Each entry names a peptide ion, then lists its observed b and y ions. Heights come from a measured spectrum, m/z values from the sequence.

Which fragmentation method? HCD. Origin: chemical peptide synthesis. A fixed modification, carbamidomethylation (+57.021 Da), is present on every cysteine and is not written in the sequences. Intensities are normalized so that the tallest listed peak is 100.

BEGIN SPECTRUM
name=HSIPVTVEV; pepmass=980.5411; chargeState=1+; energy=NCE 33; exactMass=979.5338
| 225.098 | 100.0 | (b2);
| 247.129 | 13.4 | (y2);
| 338.182 | 77.5 | (b3);
| 435.235 | 7.7 | (b4);
| 447.245 | 10.2 | (y4);
| 534.303 | 19.0 | (b5);
| 643.366 | 46.9 | (y6)
END SPECTRUM

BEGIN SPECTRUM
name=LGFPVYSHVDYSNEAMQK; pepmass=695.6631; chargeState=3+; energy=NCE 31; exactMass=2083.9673
| 136.075 | 47.7 | (imm(Y));
| 147.113 | 65.7 | (y1);
| 171.113 | 49.4 | (b2);
| 275.171 | 25.7 | (y2);
| 318.181 | 12.8 | (b3);
| 406.212 | 21.2 | (y3);
| 477.249 | 14.4 | (y4);
| 606.292 | 13.3 | (y5);
| 661.296 | 23.1 | (y11++);
| 677.366 | 9.5 | (b6);
| 704.812 | 15.3 | (y12++);
| 720.334 | 16.7 | (y6);
| 786.343 | 45.8 | (y13++);
| 807.367 | 27.7 | (y7);
| 835.878 | 24.1 | (y14++);
| 884.404 | 100.0 | (y15++);
| 970.430 | 26.0 | (y8);
| 986.449 | 22.7 | (y17++);
| 1085.457 | 38.0 | (y9);
| 1184.525 | 27.5 | (y10);
| 1321.584 | 10.4 | (y11);
| 1408.616 | 10.9 | (y12)
END SPECTRUM

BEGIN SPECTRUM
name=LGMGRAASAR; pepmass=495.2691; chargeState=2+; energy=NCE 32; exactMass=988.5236
| 171.113 | 19.1 | (b2);
| 175.119 | 100.0 | (y1);
| 258.142 | 4.8 | (b5++);
| 333.188 | 7.7 | (y3);
| 404.225 | 13.5 | (y4);
| 410.216 | 12.1 | (y8++);
| 438.727 | 17.4 | (y9++);
| 475.262 | 39.0 | (y5);
| 515.276 | 14.8 | (b5);
| 657.350 | 10.2 | (b7);
| 744.382 | 12.3 | (b8);
| 815.419 | 39.8 | (b9)
END SPECTRUM

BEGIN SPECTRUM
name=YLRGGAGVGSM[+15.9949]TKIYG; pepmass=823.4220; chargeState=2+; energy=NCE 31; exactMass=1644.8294
| 239.103 | 3.8 | (y2);
| 277.155 | 3.0 | (b2);
| 433.256 | 5.6 | (b3);
| 480.282 | 6.7 | (y4);
| 533.261 | 3.0 | (b11++);
| 581.329 | 2.4 | (y5);
| 618.336 | 5.6 | (b6);
| 647.832 | 26.1 | (b13++);
| 675.357 | 3.9 | (b7);
| 704.374 | 100.0 | (b14++);
| 774.426 | 19.9 | (b8);
| 785.906 | 24.0 | (b15++);
| 831.447 | 10.3 | (b9);
| 918.479 | 9.2 | (b10);
| 1065.515 | 15.6 | (b11);
| 1166.562 | 21.6 | (b12);
| 1294.657 | 6.6 | (b13)
END SPECTRUM

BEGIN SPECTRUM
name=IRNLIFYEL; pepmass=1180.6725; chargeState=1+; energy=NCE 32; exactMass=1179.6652
| 270.192 | 9.1 | (b2);
| 384.235 | 7.4 | (b3);
| 424.208 | 2.6 | (y3);
| 497.319 | 6.6 | (b4);
| 610.404 | 8.0 | (b5);
| 757.472 | 7.4 | (b6);
| 920.535 | 6.0 | (b7);
| 1049.578 | 28.2 | (b8);
| 1067.588 | 100.0 | (y8)
END SPECTRUM

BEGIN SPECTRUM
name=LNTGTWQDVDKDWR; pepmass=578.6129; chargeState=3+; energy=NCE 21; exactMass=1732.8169
| 175.119 | 0.4 | (y1);
| 228.134 | 36.6 | (b2);
| 302.664 | 1.2 | (y4++);
| 329.182 | 9.0 | (b3);
| 360.177 | 0.6 | (y5++);
| 361.198 | 24.9 | (y2);
| 386.203 | 0.6 | (b4);
| 409.711 | 2.2 | (y6++);
| 467.225 | 1.7 | (y7++);
| 476.225 | 0.8 | (y3);
| 487.251 | 0.6 | (b5);
| 531.254 | 3.0 | (y8++);
| 604.320 | 1.4 | (y4);
| 624.294 | 12.8 | (y9++);
| 673.330 | 0.3 | (b6);
| 674.818 | 10.8 | (y10++);
| 687.320 | 7.0 | (b12++);
| 703.328 | 38.5 | (y11++);
| 719.347 | 0.9 | (y5);
| 753.852 | 100.0 | (y12++);
| 780.360 | 0.2 | (b13++);
| 810.874 | 29.9 | (y13++);
| 818.416 | 0.5 | (y6);
| 916.416 | 0.3 | (b8);
| 933.442 | 0.6 | (y7);
| 1061.501 | 0.3 | (y8)
END SPECTRUM

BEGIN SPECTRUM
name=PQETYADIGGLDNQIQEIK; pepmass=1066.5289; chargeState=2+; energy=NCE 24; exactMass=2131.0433
| 147.113 | 14.9 | (y1);
| 226.119 | 52.4 | (b2);
| 260.197 | 20.1 | (y2);
| 355.161 | 65.7 | (b3);
| 389.239 | 18.5 | (y3);
| 456.209 | 37.5 | (b4);
| 517.298 | 32.3 | (y4);
| 619.272 | 27.6 | (b5);
| 630.382 | 14.8 | (y5);
| 690.309 | 33.4 | (b6);
| 758.441 | 6.2 | (y6);
| 805.336 | 62.0 | (b7);
| 872.484 | 26.7 | (y7);
| 918.420 | 44.0 | (b8);
| 953.973 | 2.0 | (y17++);
| 975.442 | 10.1 | (b9);
| 987.511 | 24.0 | (y8);
| 1018.003 | 2.7 | (y18++);
| 1032.463 | 3.9 | (b10);
| 1100.595 | 8.1 | (y9);
| 1145.547 | 7.8 | (b11);
| 1157.616 | 26.8 | (y10);
| 1214.638 | 100.0 | (y11);
| 1260.574 | 10.2 | (b12);
| 1327.722 | 35.5 | (y12);
| 1374.617 | 2.4 | (b13);
| 1442.749 | 29.1 | (y13);
| 1502.676 | 3.3 | (b14);
| 1513.786 | 31.8 | (y14);
| 1615.760 | 5.1 | (b15);
| 1676.849 | 10.9 | (y15);
| 1743.818 | 2.4 | (b16);
| 1777.897 | 7.6 | (y16);
| 1872.861 | 1.7 | (b17);
| 1906.939 | 6.3 | (y17)
END SPECTRUM

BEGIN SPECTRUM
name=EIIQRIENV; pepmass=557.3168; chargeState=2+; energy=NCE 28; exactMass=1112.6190
| 118.086 | 10.3 | (y1);
| 232.129 | 25.7 | (y2);
| 243.134 | 32.8 | (b2);
| 320.692 | 2.6 | (b5++);
| 356.218 | 3.1 | (b3);
| 361.172 | 3.6 | (y3);
| 436.253 | 10.0 | (y7++);
| 474.256 | 1.0 | (y4);
| 630.357 | 30.2 | (y5);
| 640.378 | 16.6 | (b5);
| 753.462 | 12.2 | (b6);
| 758.416 | 66.4 | (y6);
| 871.500 | 100.0 | (y7);
| 882.504 | 33.5 | (b7);
| 984.584 | 1.9 | (y8);
| 996.547 | 9.9 | (b8)
END SPECTRUM